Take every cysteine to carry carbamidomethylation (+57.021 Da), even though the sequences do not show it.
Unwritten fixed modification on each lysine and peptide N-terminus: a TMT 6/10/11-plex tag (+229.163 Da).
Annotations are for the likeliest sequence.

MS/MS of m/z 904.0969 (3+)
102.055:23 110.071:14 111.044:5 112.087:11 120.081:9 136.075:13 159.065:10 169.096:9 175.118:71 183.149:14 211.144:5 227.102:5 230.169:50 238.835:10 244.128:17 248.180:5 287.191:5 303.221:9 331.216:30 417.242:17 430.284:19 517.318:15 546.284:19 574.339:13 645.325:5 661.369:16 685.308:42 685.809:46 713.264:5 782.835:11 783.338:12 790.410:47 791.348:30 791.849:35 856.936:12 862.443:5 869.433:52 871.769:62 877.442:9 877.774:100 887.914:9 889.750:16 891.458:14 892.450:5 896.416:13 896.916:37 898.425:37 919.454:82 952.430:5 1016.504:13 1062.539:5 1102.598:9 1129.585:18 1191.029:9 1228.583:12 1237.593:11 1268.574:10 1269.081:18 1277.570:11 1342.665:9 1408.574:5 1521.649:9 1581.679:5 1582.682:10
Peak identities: E immonium = 102.055, R-NH3 immonium = 112.087, Y immonium = 136.075, y1 = 175.118, int PL-CO = 183.149, int PL = 211.144, int EP = 227.102, whole tag = 230.169, int VSG = 244.128, a1 = 303.221, b1 = 331.216, y3 = 417.242, b2 = 430.284, b3 = 517.318, y4 = 546.284, b4 = 574.339, b5 = 661.369, y10++ = 685.308, y10++ isotope = 685.809, int PDTY[Phospho]R = 713.264, y12-NH3++ = 782.835, y12-NH3++ isotope = 783.338, b6 = 790.410, y12++ = 791.348, y12++ isotope = 791.849, y7 = 869.433, a7 = 891.458, y14++ = 896.416, prec-NH3+++ = 898.425, b7 = 919.454, y15-NH3++ = 952.430, b8 = 1016.504, b9 = 1129.585, y12 = 1581.679
Likeliest peptide: TVSGSEEPLPDTY[Phospho]RPPEELER [95%]
Monoisotopic mass: 2709.2738 Da
Matched intensity: 65%
Cleavages seen: 14 of 20
Protein match: Opalin (Opalin, Q7M750)
Measured neutral mass: 2709.269 Da
Order not fixed by the main ion series: P10-D11, T12-R14, P15-E17, L19-E20

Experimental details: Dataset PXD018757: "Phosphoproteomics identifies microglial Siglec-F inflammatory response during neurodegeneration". Sample species: Mus musculus. Conditions of this sample: method: TMT labelled, phosphopeptide enrichment, LC-MS/MS; extract: phosphotyrosine enrichment. The digestion used trypsin. Fragmentation was carried out by HCD.